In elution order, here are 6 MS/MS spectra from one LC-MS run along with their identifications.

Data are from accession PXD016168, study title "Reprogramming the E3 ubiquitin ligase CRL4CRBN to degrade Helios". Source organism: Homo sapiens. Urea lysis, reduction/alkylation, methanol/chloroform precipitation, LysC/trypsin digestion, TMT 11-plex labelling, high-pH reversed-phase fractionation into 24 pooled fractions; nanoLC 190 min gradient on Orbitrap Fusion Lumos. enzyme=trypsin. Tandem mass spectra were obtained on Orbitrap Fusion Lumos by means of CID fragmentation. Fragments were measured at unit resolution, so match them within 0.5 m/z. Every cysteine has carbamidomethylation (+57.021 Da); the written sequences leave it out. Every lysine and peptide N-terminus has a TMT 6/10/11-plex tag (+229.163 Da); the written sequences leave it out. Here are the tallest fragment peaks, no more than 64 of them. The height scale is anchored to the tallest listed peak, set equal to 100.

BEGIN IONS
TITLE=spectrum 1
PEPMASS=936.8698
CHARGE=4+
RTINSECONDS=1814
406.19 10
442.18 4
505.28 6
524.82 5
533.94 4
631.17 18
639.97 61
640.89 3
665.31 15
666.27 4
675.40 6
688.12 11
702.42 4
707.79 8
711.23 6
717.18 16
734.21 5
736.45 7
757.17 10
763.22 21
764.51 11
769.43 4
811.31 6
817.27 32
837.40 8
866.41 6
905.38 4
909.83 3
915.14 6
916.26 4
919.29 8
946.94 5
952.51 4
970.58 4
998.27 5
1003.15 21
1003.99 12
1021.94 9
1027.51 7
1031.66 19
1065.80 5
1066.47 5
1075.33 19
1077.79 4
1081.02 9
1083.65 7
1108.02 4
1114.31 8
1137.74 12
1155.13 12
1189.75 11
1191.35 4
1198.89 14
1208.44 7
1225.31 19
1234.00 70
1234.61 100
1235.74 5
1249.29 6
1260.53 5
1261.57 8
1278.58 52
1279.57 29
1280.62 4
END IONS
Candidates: {"ACTENNECCHPECLGSCSAPDNDTACVACR": "99%"}
Calculated mass: 3743.4458 Da
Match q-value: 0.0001
From protein: Insulin-like growth factor 1 receptor (IGF1R, P08069)
Location: 223-252
Organism: Homo sapiens
Observed mass: 3743.450 Da
Fragment matches: y3+ at 406.19; y4+ at 505.28; y9++ at 533.94; y11++ at 639.97; y5+ at 665.31; y5+ isotope at 666.27; y12++ at 675.40; y6+ at 736.45; y7+ at 837.40; b12++ at 866.41; b6+ at 919.29; y8+ at 952.51; b14++ at 1003.15; b15++ at 1031.66; y9+ at 1066.47; b16++ at 1075.33; b17++ at 1155.13; b18++ at 1198.89; b8+ at 1208.44; b19++ at 1234.00; y11-NH3+ at 1261.57; y11+ at 1278.58; y11+ isotope at 1279.57

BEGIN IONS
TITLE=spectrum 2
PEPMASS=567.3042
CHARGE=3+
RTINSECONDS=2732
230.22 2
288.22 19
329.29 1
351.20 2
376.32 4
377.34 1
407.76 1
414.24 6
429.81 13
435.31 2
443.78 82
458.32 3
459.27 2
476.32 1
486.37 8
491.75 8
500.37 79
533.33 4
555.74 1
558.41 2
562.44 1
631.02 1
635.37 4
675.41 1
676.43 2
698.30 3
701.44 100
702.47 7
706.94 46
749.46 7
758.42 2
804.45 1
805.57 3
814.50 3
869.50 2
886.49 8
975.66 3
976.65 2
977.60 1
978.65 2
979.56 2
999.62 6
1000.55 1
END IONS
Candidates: {"YIENHIPSNDLR": "90%"}
Calculated mass: 1698.8892 Da
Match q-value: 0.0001
From protein: Structural maintenance of chromosomes protein 5 (SMC5, Q8IY18)
Location: 499-510
Organism: Homo sapiens
Observed mass: 1698.891 Da
Fragment matches: y2+ at 288.22; b5++ at 443.78; b6-H2O++ or b6-NH3++ at 491.75; b6++ at 500.37; y9++ at 533.33; b3+ at 635.37; y6+ at 701.44; y6+ isotope at 702.47; b10++ at 706.94; b4+ at 749.46; y7+ at 814.50; b5+ at 886.49; b6+ at 999.62; b6+ isotope at 1000.55

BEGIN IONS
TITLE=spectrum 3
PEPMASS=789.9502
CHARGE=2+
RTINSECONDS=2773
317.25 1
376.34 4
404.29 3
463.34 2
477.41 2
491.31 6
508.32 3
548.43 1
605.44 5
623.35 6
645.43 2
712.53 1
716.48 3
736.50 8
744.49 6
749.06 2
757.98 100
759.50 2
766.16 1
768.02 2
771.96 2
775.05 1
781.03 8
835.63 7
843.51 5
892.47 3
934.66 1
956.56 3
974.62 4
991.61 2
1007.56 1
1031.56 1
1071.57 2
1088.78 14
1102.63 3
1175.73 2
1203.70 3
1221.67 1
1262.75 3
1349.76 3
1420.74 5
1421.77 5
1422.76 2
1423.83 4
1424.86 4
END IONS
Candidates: {"SSSPGVVMGATK": "99%"}
Calculated mass: 1577.8853 Da
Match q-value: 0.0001
From protein: AP-4 complex subunit beta-1 (AP4B1, Q9Y6B7)
Location: 246-257
Organism: Homo sapiens
Observed mass: 1577.886 Da
Fragment matches: b1+ at 317.25; b2+ at 404.29; a3+ at 463.34; y2+ at 477.41; b3+ at 491.31; y3+ at 548.43; y4+ at 605.44; b5+ at 645.43; a6+ at 716.48; y5+ at 736.50; b6+ at 744.49; parent-H2O++ at 781.03; y6+ at 835.63; b7+ at 843.51; b8-H2O+ at 956.56; b9+ at 1031.56; y9+ at 1088.78; b10+ at 1102.63; b11+ at 1203.70; y11+ at 1262.75

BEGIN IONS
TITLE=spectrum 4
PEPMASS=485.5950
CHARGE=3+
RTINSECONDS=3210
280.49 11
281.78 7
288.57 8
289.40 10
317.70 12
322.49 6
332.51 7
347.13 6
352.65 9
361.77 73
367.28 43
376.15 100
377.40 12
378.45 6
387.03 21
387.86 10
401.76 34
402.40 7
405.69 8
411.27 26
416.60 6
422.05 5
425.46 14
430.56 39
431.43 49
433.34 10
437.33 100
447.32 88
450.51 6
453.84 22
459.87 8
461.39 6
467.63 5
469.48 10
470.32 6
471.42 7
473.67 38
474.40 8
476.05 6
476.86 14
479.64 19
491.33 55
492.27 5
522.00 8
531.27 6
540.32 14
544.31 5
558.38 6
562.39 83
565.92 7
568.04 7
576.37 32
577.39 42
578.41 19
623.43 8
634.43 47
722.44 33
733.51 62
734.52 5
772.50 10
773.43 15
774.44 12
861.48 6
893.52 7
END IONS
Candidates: {"EFQVCADK": "98%"}
Calculated mass: 1453.7641 Da
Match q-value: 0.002
From protein: Armadillo repeat-containing X-linked protein 3 (ARMCX3, Q9UH62)
Location: 339-346
Organism: Homo sapiens
Observed mass: 1453.763 Da
Fragment matches: y3++ at 281.78; b3++ at 317.70; y4++ at 361.77; b4++ at 367.28; y5++ at 411.27; b5++ at 447.32; parent-H2O+++ at 479.64; y2+ at 491.33; y2+ isotope at 492.27; b7-H2O++ at 531.27; y3+ at 562.39; b3+ at 634.43; y4+ at 722.44; b4+ at 733.51; b4+ isotope at 734.52; b5+ at 893.52

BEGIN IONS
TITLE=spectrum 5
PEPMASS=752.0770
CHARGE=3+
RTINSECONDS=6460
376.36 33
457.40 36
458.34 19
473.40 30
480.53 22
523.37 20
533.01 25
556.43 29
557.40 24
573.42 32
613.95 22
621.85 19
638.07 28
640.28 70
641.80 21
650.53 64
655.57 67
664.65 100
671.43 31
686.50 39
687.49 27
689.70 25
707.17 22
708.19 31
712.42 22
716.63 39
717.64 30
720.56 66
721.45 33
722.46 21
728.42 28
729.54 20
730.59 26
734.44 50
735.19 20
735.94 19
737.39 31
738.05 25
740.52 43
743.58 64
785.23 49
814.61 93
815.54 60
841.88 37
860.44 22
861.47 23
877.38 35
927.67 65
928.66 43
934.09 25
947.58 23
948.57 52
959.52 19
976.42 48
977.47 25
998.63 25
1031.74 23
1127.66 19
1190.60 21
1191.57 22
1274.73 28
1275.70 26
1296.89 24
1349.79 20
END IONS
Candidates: {"QQMENVGSSHIQLALTLR": "99%"}
Calculated mass: 2253.2102 Da
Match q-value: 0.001
From protein: Proline-serine-threonine phosphatase-interacting protein 1 (PSTPIP1, O43586)
Location: 82-99
Organism: Homo sapiens
Observed mass: 2253.209 Da
Fragment matches: y9++ at 533.01; y5-NH3+ at 556.43; y5+ at 573.42; b10++ at 664.65; y6+ at 686.50; b4-H2O+ at 728.42; b12++ at 785.23; y7+ at 814.61; y7+ isotope at 815.54; b13++ at 841.88; b5+ at 860.44; b14++ at 877.38; y8+ at 927.67; y8+ isotope at 928.66; b6+ at 959.52; b7-H2O+ at 998.63; b17-H2O++ at 1031.74; b9+ at 1190.60

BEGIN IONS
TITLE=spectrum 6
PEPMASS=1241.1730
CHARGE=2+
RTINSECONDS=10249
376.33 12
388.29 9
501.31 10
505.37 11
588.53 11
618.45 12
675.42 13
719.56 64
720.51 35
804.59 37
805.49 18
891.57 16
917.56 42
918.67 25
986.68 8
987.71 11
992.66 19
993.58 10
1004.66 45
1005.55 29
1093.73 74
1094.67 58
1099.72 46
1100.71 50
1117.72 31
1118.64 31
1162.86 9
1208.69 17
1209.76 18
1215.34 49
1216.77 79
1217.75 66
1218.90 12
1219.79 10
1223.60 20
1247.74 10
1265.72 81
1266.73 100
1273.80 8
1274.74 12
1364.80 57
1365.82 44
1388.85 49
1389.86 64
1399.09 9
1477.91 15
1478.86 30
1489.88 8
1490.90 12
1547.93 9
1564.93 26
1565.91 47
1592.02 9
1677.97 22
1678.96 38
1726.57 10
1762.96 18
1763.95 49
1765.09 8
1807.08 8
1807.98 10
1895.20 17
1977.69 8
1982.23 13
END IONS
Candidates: {"SALSSELSLVGDTTGDTLEK": "99%"}
Calculated mass: 2480.3263 Da
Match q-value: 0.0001
From protein: CREB-binding protein (CREBBP, Q92793)
Location: 2418-2437
Organism: Homo sapiens
Observed mass: 2480.331 Da
Fragment matches: y1+ at 376.33; b2+ at 388.29; b3+ at 501.31; y2+ at 505.37; b4+ at 588.53; y3+ at 618.45; b5+ at 675.42; y4+ at 719.56; y4+ isotope at 720.51; b6+ at 804.59; b6+ isotope at 805.49; y6+ at 891.57; b7+ at 917.56; b7+ isotope at 918.67; b8-H2O+ at 986.68; y7+ at 992.66; y7+ isotope at 993.58; b8+ at 1004.66; b8+ isotope at 1005.55; y8+ at 1093.73; y8+ isotope at 1094.67; b9-H2O+ at 1099.72; b9+ at 1117.72; y9+ at 1208.69; b10+ at 1216.77; b10+ isotope at 1217.75; y10-H2O+ at 1247.74; y10+ at 1265.72; b11+ at 1273.80; y11+ at 1364.80; y11+ isotope at 1365.82; b12+ at 1388.85; y12+ at 1477.91; b13+ at 1489.88; y13-NH3+ at 1547.93; y13+ at 1564.93; y14+ at 1677.97; b16+ at 1762.96; y15+ at 1807.08; y15+ isotope at 1807.98